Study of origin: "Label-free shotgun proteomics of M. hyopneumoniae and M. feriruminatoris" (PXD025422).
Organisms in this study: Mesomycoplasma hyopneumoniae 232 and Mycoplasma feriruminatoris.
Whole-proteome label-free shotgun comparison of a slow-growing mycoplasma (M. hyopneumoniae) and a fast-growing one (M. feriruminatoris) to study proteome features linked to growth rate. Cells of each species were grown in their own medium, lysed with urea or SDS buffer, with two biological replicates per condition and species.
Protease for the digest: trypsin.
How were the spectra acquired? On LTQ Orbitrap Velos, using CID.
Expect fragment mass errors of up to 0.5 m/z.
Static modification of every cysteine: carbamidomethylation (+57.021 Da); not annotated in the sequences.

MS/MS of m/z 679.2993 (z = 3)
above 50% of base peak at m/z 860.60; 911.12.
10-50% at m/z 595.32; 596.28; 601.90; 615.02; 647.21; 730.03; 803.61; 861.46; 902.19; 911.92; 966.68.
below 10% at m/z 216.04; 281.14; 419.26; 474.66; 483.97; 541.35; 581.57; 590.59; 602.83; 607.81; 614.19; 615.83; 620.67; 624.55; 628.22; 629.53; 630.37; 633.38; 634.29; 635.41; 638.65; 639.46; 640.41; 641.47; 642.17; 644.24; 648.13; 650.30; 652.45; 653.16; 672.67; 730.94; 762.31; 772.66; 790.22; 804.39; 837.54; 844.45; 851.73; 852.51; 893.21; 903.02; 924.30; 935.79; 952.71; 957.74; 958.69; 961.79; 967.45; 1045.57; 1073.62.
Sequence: NTTNFDDFDENKPTYSK (confidence 0.99)
Molecular formula: C88H126N22O34
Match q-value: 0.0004
From protein: Surface lipoprotein (p65, Q5ZZN0)
Organism: Mesomycoplasma hyopneumoniae
Precursor neutral mass: 2034.876 Da
Explained peaks:
y8++ 483.97
y9++ 541.35
y5 595.32
y10++ 615.02
y12++ 730.03
b7-H2O 790.22
y13++ 803.61
y7 837.54
y14++ 860.60
b15++ or y15-H2O++ 902.19
y15++ 911.12
y8 966.68